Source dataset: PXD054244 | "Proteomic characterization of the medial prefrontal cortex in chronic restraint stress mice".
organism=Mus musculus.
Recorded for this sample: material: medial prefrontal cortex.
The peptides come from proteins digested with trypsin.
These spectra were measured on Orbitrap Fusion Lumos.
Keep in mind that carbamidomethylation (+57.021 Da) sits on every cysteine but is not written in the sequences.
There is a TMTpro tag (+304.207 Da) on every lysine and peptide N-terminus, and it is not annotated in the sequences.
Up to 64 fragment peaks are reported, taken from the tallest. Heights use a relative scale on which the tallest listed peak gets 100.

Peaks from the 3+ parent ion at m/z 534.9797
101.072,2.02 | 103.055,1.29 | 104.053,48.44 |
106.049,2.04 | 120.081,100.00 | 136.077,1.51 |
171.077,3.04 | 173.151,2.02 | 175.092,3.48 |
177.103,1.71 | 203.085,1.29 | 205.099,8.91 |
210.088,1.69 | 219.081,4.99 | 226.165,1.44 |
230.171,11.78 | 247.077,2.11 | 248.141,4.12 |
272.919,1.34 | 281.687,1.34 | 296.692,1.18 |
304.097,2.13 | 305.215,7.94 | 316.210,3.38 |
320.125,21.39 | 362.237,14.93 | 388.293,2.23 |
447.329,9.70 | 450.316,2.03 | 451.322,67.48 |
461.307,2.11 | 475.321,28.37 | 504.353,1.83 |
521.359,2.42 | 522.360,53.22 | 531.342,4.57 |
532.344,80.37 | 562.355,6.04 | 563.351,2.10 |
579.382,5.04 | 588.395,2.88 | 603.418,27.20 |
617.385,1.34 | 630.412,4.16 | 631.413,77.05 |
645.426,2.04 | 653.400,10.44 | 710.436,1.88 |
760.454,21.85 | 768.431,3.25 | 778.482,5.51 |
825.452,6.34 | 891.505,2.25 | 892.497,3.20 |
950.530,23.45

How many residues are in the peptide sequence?
It contains 10 residues.

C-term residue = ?
The residue is lysine (K).

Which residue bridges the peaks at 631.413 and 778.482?
Gap of 147.069 observed, consistent with residue mass 147.068 for phenylalanine (F).

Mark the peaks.
y1+ +K at 451.322 | y1++ at 226.165 | y2+ +A at 522.360 | y3+ +M at 653.400 | y4+ +D at 768.431 | y5+ +G at 825.452 | b1+ +G at 362.237 | b2+ +I at 475.321 | b3+ +G at 532.344 | b4+ +V at 631.413 | b5+ +F at 778.482 | b7+ +GD at 950.530 | a2+ at 447.329 | a3+ at 504.353 | a4+ at 603.418 | MA-CO internal at 175.092 | FG-CO internal at 177.103 | MA internal at 203.085 | FG internal at 205.099 | DM-CO internal at 219.081 | DM internal at 247.077 | GDM internal at 304.097 | FGD internal at 320.125 | immonium M at 104.053 | immonium F at 120.081 | intact tag at 305.215

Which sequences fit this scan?
GIGVFGDMAK (99%)

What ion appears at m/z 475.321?
Assignment for m/z 475.321: b2+, i.e. the first 2 residues (GI), charge 1+.

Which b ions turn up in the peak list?
b1, b2, b3, b4, b5 and b7.

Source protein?
Methionine--tRNA ligase, cytoplasmic (Mars1, Q68FL6), residues 601 to 610.